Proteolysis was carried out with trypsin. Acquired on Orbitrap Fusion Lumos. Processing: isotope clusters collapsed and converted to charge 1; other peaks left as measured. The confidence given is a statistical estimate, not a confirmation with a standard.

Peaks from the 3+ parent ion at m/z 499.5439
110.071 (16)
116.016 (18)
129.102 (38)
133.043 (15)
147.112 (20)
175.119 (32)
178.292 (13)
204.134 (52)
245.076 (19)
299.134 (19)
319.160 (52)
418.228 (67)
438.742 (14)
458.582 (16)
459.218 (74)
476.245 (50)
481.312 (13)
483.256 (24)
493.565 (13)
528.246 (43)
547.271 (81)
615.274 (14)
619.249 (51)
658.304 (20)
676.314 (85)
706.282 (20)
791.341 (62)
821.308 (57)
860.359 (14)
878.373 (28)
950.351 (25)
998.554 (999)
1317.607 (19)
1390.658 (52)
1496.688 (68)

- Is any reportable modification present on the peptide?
  Yes, it bears carbamidomethylation on C6.

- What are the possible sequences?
  KGTGDC(+57.02)SDEEVDGK
Confidence: 99%

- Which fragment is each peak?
  129.10: y_1-H2O, 133.04: immonium C(cam), 147.11: y_1, 204.13: y_2, 319.16: y_3, 418.23: y_4, 459.22: b_5, 547.27: y_5, 619.25: b_6, 658.30: y_6-H2O, 676.31: y_6, 706.28: b_7, 791.34: y_7, 821.31: b_8, 860.36: y_8-H2O, 878.37: y_8, 950.35: b_9